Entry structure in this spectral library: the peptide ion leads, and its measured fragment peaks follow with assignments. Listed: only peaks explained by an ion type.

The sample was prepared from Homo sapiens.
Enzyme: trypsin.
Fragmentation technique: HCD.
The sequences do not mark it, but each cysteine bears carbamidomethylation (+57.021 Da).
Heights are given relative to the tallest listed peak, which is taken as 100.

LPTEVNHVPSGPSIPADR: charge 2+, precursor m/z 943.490
175.119(17) = y1,
201.122(2) = int. SI,
214.118(17) = int. VN,
294.180(3) = b3-H2O,
351.176(5) = int. VNH,
361.188(14) = y3,
427.216(3) = int. PTEV,
441.231(6) = b4,
458.245(12) = y4,
654.336(3) = b6,
678.324(5) = int. PTEVNH,
763.410(9) = b15^2,
791.398(19) = b7,
812.425(4) = y8,
862.472(28) = a8,
872.466(3) = b8-H2O,
873.448(6) = b8-NH3,
878.448(3) = y17-NH3^2,
886.945(9) = y17^2,
890.471(37) = b8,
899.462(3) = y9,
934.472(10) = prec-H2O^2,
996.510(100) = y10,
1095.577(18) = y11,
1232.637(9) = y12,
1346.672(9) = y13
Reliability: 0.99

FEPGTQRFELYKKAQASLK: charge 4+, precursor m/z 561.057
120.081(100) = imm F,
129.103(47) = y1-H2O,
130.087(16) = y1-NH3,
136.076(10) = imm Y,
147.113(17) = y1,
155.082(6) = int. PG,
200.104(2) = int. AQ,
249.124(100) = a2,
260.198(5) = y2,
277.119(34) = b2,
292.166(6) = int. YK,
347.231(7) = y3,
373.233(5) = y7^2,
408.705(3) = b7^2,
418.267(3) = y4,
492.030(5) = y17^4,
518.816(2) = y9^2,
529.301(2) = y5-NH3,
533.284(2) = int. TQRF,
540.287(2) = int. PGTQR,
546.329(3) = y5,
575.355(6) = y10^2,
599.352(6) = y6-H2O,
617.363(38) = y6,
655.703(17) = y17^3,
656.038(23) = y17^3 iso1,
727.452(7) = y7-H2O,
745.459(32) = y7,
816.401(18) = b7,
873.557(12) = y8,
1036.618(6) = y9
Reliability: 0.99

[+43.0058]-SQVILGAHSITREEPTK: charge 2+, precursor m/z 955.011
147.113(3) = y1,
199.108(3) = int. PT,
241.093(53) = b2-H2O,
259.104(26) = b2,
327.203(3) = y3-H2O,
330.177(11) = a3,
341.145(6) = b3-NH3,
345.213(22) = y3,
358.172(100) = b3,
454.228(3) = b4-NH3,
456.246(4) = y4-H2O,
471.256(37) = b4,
584.338(6) = b5,
599.315(7) = y10^2,
634.831(4) = y11^2,
641.363(5) = b6,
663.344(12) = y12^2,
719.885(12) = y13^2,
759.398(3) = y6,
776.428(9) = y14^2,
849.462(3) = b8,
860.449(7) = y7,
946.004(4) = prec-H2O^2,
946.501(13) = prec-NH3^2,
973.531(8) = y8,
1042.552(3) = y9-H2O,
1060.564(24) = y9,
1180.595(3) = y10-NH3,
1197.620(30) = y10,
1268.659(15) = y11,
1307.672(4) = y12-H2O,
1308.664(5) = y12-NH3,
1325.681(66) = y12,
1420.760(3) = y13-H2O,
1421.741(5) = y13-NH3,
1435.769(4) = b13,
1438.765(49) = y13,
1536.810(4) = a14,
1547.785(4) = b14-NH3,
1551.850(24) = y14,
1564.806(8) = b14,
1650.920(5) = y15
Reliability: 0.99

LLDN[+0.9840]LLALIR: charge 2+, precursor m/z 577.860
157.133(4) = int. LA-CO,
158.092(4) = y1-NH3,
175.119(29) = y1,
185.130(4) = int. LA,
199.180(58) = a2,
201.123(14) = int. LD-CO,
227.175(22) = b2,
229.118(3) = int. LD,
271.177(5) = y2-NH3,
288.203(10) = y2,
342.202(4) = b3,
344.145(16) = int. LDN[+0.9840],
401.285(3) = y3,
457.229(10) = b4,
472.324(23) = y4,
585.406(31) = y5,
698.490(22) = y6,
813.520(25) = y7,
910.533(4) = y8-H2O,
928.545(100) = y8,
1041.629(12) = y9
Reliability: 0.99